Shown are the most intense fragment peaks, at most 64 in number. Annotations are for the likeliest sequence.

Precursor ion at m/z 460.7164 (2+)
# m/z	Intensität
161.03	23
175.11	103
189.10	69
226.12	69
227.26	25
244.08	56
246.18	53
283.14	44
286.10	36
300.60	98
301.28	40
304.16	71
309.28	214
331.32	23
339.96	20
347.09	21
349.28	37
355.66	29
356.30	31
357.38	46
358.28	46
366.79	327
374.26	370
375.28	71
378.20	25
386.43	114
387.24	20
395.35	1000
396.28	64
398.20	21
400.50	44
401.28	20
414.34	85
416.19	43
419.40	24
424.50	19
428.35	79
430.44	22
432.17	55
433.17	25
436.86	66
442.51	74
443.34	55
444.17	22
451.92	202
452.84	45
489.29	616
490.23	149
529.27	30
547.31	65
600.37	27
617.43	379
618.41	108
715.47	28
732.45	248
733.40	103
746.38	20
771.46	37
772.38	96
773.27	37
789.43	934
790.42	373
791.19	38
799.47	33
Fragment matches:
y1+ +R 175.11
y2+ +A 246.18
y3+ +Q 374.26
y4+ +D 489.29
y5+ +K 617.43
y5++ 309.28
y6+ +D 732.45
y6++ 366.79
y7+ +G 789.43
y7++ 395.35
b2+ +MG 189.10
b3+ +D 304.16
b4+ +K 432.17
b5+ +D 547.31
b7+ +QA 746.38
y3-H2O+ 356.30
y5-NH3+ 600.37
y6-NH3+ 715.47
y7-H2O+ 771.46
y7-NH3+ 772.38
y7-H2O++ 386.43
b3-H2O+ 286.10
b4-H2O+ 414.34
b5-H2O+ 529.27
a2+ 161.03
precursor-H2O++ 451.92
y3+ iso1 375.28
y4+ iso1 490.23
y5+ iso1 618.41
y6+ iso1 733.40
y7-NH3+ iso1 773.27
y7+ iso1 790.42
Likeliest peptide: MGDKDQAR
Estimated confidence: 99%
Also possible: -
Molecular formula: C35H61N13O14S
Precursor mass error: +0.1 ppm
Explained intensity: 82%

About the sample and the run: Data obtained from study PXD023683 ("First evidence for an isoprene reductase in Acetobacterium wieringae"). Sample details: organism: enrichment culture (Acetobacterium wieringae and Comamonas sp.); material: cells; medium: H2/bicarbonate minimal medium; treatment: isoprene; time: 10 days. Cleaved with trypsin. The instrument was Orbitrap Fusion Lumos, and the fragmentation method was HCD. Low-resolution MS/MS; allow 0.5 m/z on fragment masses.